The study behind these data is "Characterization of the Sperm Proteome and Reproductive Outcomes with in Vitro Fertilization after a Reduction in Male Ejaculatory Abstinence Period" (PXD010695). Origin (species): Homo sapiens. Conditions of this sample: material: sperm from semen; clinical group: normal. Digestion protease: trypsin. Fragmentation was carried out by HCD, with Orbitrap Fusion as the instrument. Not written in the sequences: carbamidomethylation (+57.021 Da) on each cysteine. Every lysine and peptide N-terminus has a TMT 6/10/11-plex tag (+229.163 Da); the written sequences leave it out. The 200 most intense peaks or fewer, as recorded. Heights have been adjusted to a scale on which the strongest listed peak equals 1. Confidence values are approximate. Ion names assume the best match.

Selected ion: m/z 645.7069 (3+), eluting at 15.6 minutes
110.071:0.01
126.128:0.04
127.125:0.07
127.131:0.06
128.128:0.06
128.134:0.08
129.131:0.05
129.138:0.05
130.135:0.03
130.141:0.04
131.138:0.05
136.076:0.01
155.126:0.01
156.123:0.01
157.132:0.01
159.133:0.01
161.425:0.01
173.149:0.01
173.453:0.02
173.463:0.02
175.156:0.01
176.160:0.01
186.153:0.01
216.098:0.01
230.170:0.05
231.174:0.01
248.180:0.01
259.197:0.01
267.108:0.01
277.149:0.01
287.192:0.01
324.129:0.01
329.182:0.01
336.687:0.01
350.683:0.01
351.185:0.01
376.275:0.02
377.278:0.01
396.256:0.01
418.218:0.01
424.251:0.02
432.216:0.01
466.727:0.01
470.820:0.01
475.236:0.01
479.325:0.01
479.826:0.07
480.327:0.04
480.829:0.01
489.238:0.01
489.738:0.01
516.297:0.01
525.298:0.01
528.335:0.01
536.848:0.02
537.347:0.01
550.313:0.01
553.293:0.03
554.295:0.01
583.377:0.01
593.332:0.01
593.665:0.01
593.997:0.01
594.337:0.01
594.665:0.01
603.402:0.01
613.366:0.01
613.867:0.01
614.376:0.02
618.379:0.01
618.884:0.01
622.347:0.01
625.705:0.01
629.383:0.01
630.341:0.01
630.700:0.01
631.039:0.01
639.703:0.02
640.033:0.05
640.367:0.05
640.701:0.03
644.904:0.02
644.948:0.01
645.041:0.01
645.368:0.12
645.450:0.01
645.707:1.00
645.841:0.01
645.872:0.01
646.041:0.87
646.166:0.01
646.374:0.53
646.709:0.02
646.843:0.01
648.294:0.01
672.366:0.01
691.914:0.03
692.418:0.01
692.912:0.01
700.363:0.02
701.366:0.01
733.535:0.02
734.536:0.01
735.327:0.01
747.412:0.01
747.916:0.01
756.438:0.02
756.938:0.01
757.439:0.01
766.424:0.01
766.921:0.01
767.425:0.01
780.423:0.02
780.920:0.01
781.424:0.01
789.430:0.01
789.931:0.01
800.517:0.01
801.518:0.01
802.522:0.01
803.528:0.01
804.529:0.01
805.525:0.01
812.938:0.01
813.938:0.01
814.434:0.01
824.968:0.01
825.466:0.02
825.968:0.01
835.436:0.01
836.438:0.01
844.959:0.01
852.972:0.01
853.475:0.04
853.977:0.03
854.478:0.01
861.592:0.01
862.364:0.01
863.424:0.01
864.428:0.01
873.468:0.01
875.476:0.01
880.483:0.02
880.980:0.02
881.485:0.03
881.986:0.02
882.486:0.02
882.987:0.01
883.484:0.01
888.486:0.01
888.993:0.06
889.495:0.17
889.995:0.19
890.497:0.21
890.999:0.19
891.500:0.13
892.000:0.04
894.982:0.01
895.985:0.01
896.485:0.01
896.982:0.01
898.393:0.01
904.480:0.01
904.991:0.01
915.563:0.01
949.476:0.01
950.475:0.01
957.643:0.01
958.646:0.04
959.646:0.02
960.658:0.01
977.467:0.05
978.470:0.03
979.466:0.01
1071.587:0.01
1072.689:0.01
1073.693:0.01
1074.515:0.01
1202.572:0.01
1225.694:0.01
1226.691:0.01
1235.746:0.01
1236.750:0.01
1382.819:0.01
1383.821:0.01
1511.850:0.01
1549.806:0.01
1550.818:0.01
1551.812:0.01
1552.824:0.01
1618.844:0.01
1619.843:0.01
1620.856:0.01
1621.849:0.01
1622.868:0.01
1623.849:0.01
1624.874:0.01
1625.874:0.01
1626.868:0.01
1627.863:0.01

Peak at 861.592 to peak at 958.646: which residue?
The peaks are 97.054 apart, matching proline (P) with residue mass 97.053.

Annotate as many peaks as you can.
* 376.275 = y1
* 733.535 = y2
* 861.592 = y3
* 958.646 = y4
* 479.826 = y4++
* 1072.689 = y5
* 536.848 = y5++
* 1235.746 = y6
* 618.379 = y6++
* 1382.819 = y7
* 691.914 = y7++
* 1511.850 = y8
* 756.438 = y8++
* 824.968 = y9++
* 550.313 = y9+++
* 287.192 = b1
* 424.251 = b2
* 553.293 = b3
* 277.149 = b3++
* 700.363 = b4
* 350.683 = b4++
* 863.424 = b5
* 432.216 = b5++
* 977.467 = b6
* 489.238 = b6++
* 1074.515 = b7
* 1202.572 = b8
* 780.423 = b9++
* 528.335 = y5-NH3++
* 747.916 = y8-NH3++
* 259.197 = a1
* 396.256 = a2
* 525.298 = a3
* 672.366 = a4
* 949.476 = a6
* 639.703 = precursor-H2O+++
* 640.033 = precursor-NH3+++
* 645.707 = precursor+++
* 267.108 = int(HE)
* 583.377 = int(PQK)
* 110.071 = H immonium
* 136.076 = Y immonium
* 230.170 = cleaved tag
* 126.128 = reporter
* 127.125 = reporter
* 127.131 = reporter
* 128.128 = reporter
* 128.134 = reporter
* 129.131 = reporter
* 129.138 = reporter
* 130.135 = reporter
* 130.141 = reporter
* 131.138 = reporter
* 231.174 = cleaved tag 13C
* 351.185 = b4++ 13C
* 377.278 = y1 13C
* 480.327 = y4++ 13C
* 480.829 = y4++ 13C2
* 489.738 = b6++ 13C
* 537.347 = y5++ 13C
* 554.295 = b3 13C
* 618.884 = y6++ 13C
* 640.367 = precursor-NH3+++ 13C
* 640.701 = precursor-NH3+++ 13C2
* 646.041 = precursor+++ 13C
* 646.374 = precursor+++ 13C2
* 646.709 = precursor+++ 13C3
* 692.418 = y7++ 13C
* 701.366 = b4 13C
* 734.536 = y2 13C
* 756.938 = y8++ 13C
* 757.439 = y8++ 13C2
* 780.920 = b9++ 13C
* 781.424 = b9++ 13C2
* 825.466 = y9++ 13C
* 825.968 = y9++ 13C2
* 864.428 = b5 13C
* 950.475 = a6 13C
* 959.646 = y4 13C
* 960.658 = y4 13C2
* 978.470 = b6 13C
* 979.466 = b6 13C2
* 1073.693 = y5 13C
* 1236.750 = y6 13C
* 1383.821 = y7 13C

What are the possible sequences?
GHEFYNPQKK
Chance of being right: 0.99